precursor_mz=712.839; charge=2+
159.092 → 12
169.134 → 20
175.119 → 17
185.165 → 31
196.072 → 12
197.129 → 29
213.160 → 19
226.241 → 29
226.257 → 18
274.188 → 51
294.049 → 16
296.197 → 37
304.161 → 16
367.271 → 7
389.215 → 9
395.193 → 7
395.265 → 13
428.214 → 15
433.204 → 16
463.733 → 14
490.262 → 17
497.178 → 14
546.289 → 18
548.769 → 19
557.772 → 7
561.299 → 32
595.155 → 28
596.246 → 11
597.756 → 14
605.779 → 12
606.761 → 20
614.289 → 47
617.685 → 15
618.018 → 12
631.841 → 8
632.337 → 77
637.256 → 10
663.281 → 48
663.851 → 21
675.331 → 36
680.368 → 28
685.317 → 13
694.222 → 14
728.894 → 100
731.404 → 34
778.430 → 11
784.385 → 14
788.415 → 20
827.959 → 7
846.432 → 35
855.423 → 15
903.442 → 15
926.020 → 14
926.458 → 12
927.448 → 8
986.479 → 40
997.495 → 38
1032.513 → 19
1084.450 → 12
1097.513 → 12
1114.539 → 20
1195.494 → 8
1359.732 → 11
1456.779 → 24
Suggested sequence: VLQT[Phospho]DIELEER (0.50) / VLQT[Phospho]DLELEER (0.50)
Mass alone cannot separate the I and L versions.
Ion assignments (best match):
159.092 → 12 ?
169.134 → 20 ?
175.119 → 17 y1
185.165 → 31 a2
196.072 → 12 ?
197.129 → 29 ?
213.160 → 19 b2
226.241 → 29 ?
226.257 → 18 ?
274.188 → 51 ?
294.049 → 16 ?
296.197 → 37 ?
304.161 → 16 y2
367.271 → 7 ?
389.215 → 9 ?
395.193 → 7 ?
395.265 → 13 ?
428.214 → 15 ?
433.204 → 16 y3
463.733 → 14 ?
490.262 → 17 ?
497.178 → 14 ?
546.289 → 18 y4
548.769 → 19 ?
557.772 → 7 y9-98^2
561.299 → 32 ?
595.155 → 28 ?
596.246 → 11 ?
597.756 → 14 y9-18^2
605.779 → 12 ?
606.761 → 20 y9^2
614.289 → 47 ?
617.685 → 15 ?
618.018 → 12 ?
631.841 → 8 ?
632.337 → 77 ?
637.256 → 10 b5
663.281 → 48 ?
663.851 → 21 prec-98^2
675.331 → 36 y5
680.368 → 28 ?
685.317 → 13 ?
694.222 → 14 ?
728.894 → 100 ?
731.404 → 34 ?
778.430 → 11 ?
784.385 → 14 ?
788.415 → 20 y6
827.959 → 7 ?
846.432 → 35 ?
855.423 → 15 ?
903.442 → 15 y7
926.020 → 14 ?
926.458 → 12 ?
927.448 → 8 ?
986.479 → 40 y8-98
997.495 → 38 ?
1032.513 → 19 ?
1084.450 → 12 y8
1097.513 → 12 ?
1114.539 → 20 y9-98
1195.494 → 8 y9-17
1359.732 → 11 ?
1456.779 → 24 ?
Likely co-fragmented peptide: KPEDGSAVAAAPVVVPPPVEEAHPVEKK (4+), giving 685.317: b7, 784.385: b8, 855.423: b9, 926.458: b10, 997.495: b11, 1359.732: y12, 1456.779: y13

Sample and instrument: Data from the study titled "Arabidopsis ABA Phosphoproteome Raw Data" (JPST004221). The biological material was derived from Arabidopsis thaliana. The study tracks how the Arabidopsis phosphoproteome responds to abscisic acid over time in shoots and roots. Two-week-old wild-type Col-0 seedlings were treated with 50 µM ABA for 0, 15, 30 and 90 min, with three independent biological replicates per condition. Enzyme used for proteolysis: trypsin. Data were collected with HCD fragmentation on Q Exactive.